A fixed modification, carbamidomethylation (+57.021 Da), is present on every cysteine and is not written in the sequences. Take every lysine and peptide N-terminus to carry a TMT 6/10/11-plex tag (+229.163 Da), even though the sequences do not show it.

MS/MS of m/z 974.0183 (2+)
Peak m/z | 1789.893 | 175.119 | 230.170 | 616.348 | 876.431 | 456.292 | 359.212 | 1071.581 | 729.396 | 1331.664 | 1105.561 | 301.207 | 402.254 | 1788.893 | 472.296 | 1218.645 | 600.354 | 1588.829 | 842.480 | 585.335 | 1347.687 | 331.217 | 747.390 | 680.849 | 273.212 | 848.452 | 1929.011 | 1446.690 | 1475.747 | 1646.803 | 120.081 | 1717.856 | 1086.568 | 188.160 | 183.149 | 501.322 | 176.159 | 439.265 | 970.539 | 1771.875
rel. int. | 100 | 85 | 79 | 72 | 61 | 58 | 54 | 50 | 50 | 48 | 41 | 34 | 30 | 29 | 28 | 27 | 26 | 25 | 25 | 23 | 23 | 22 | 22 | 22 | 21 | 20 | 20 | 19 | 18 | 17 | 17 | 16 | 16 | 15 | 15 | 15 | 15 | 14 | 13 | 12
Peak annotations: 175.119 = y1 +R, 848.452 = y7, 1105.561 = y10 +GAE, 1218.645 = y11 +I, 1347.687 = y12 +E, 1475.747 = y13 +Q, 1588.829 = y14 +L, 359.212 = b1 +E, 472.296 = b2 +L, 600.354 = b3 +Q, 729.396 = b4 +E, 842.480 = b5 +I, 970.539 = b7 +GA, 331.217 = a1, 120.081 = Imm-F, 230.170 = whole tag
Peptide matches:
1. ELQEIGAENFAVLER (90%)
Monoisotopic mass: 1946.0312 Da; Matched intensity: 43%; Cleavages seen: 8 of 14; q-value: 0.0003; Protein match: UBC core domain-containing protein (NEMVEDRAFT_v1g126045, A7SPH8); Organism: Nematostella vectensis

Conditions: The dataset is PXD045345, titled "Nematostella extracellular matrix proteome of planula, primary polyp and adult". Species sampled: Nematostella vectensis. Recorded for this sample: material: decellularized mesoglea (extracellular matrix). Proteins were digested with trypsin. Mass spectrometer: Q Exactive.